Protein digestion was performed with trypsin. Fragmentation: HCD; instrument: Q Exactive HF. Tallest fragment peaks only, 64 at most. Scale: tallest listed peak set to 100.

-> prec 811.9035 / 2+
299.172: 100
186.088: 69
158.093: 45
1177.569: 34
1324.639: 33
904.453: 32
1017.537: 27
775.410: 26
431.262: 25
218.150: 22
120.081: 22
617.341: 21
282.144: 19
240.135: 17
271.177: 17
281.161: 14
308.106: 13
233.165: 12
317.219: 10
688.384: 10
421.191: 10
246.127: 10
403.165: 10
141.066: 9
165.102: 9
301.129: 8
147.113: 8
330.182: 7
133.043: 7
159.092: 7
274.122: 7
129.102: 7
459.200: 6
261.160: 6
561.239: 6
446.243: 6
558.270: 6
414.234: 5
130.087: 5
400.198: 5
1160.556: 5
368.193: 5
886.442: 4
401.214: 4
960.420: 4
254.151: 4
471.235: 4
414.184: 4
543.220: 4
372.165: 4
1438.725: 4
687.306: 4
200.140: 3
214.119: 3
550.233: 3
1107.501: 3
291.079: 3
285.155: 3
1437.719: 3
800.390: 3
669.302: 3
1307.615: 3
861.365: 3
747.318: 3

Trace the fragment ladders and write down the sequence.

With a charge of 2+, the precursor at m/z 811.9035 amounts to 1621.792 Da as a neutral molecule.

Stepping through the y ions from the C-terminus, beginning from water plus a proton (19.018):
y1 147.113: +128.095 = K
y2 218.150: +71.037 = A
y3 317.219: +99.069 = V
y4 431.262: +114.043 = N
y5 617.341: +186.079 = W
y6 688.384: +71.043 = A
y7 775.410: +87.026 = S
y8 904.453: +129.043 = E
y9 1017.537: +113.084 = L/I
y10 1177.569: +160.032 = C(+57.02)
y11 1324.639: +147.070 = F
y12 1437.719: +113.080 = L/I
Difference between MH+ and the last y ion: 185.08 = a mass that would fit A + N, or G + Q

The b series is read from the N-terminus and starts from a proton (1.007):
b2 186.088: +185.081 = a mass that would fit A + N, or G + Q
b3 299.172: +113.084 = L/I
b4 446.243: +147.071 = F

Putting the steps together: (185.081 Da)LFC(cam)LESAWNVAK. This is not a full sequence. L = Leu or Ile.

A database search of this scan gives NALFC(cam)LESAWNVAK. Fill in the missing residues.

- NA: calculated 185.080, observed 185.081
The whole peptide comes to 1621.792 Da, against 1621.792 measured.

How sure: 0.99
Interpreted peaks:
  120.08 immonium F
  129.10 y1-H2O
  130.09 y1-NH3
  133.04 immonium C(cam)
  147.11 y1
  158.09 a2
  159.09 immonium W
  186.09 b2
  200.14 y2-H2O
  214.12 internal-NV
  218.15 y2
  233.17 internal-LF-CO
  246.13 internal-C(cam)L-CO
  261.16 internal-LF
  271.18 a3
  274.12 internal-C(cam)L
  281.16 b3-H2O
  282.14 b3-NH3
  285.16 internal-NVA
  299.17 b3
  301.13 internal-WN
  308.11 internal-FC(cam)
  317.22 y3
  372.17 internal-AWN
  400.20 internal-WNV
  403.17 internal-C(cam)LE
  414.23 y4-NH3
  421.19 internal-LFC(cam)
  431.26 y4
  446.24 b4
  459.20 internal-SAWN
  471.24 internal-AWNV
  550.23 internal-FC(cam)LE
  617.34 y5
  688.38 y6
  775.41 y7
  886.44 y8-H2O
  904.45 y8
  1017.54 y9
  1177.57 y10
  1307.62 y11-NH3
  1324.64 y11
  1437.72 y12
  1438.73 y12 iso1